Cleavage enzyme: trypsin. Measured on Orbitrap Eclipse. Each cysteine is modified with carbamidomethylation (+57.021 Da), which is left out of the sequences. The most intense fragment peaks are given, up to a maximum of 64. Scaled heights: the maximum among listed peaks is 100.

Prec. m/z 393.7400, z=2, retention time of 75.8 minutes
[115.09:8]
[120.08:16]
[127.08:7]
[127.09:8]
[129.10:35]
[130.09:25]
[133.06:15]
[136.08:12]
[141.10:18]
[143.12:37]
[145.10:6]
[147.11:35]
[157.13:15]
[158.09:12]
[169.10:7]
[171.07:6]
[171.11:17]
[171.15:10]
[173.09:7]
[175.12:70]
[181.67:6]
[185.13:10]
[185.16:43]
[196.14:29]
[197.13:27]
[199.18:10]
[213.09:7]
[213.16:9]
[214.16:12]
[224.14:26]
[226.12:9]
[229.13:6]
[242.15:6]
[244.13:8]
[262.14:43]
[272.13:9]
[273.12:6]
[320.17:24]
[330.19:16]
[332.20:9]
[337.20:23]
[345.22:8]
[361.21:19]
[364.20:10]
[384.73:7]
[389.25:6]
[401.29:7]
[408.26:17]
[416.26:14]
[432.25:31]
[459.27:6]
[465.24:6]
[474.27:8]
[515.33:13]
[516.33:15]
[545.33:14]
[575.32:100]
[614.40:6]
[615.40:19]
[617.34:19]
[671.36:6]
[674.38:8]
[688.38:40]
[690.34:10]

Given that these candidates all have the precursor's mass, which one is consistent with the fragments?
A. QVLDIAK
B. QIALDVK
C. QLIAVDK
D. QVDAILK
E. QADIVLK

C, peptide QLIAVDK.

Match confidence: 99%
Peak assignments:
129.10 y1-18
130.09 y1-17
147.11 y1
214.16 a2
224.14 b2-18
242.15 b2
244.13 y2-18
262.14 y2
361.21 y3
384.73 precursor-18(2+)
408.26 b4-18
432.25 y4
545.33 y5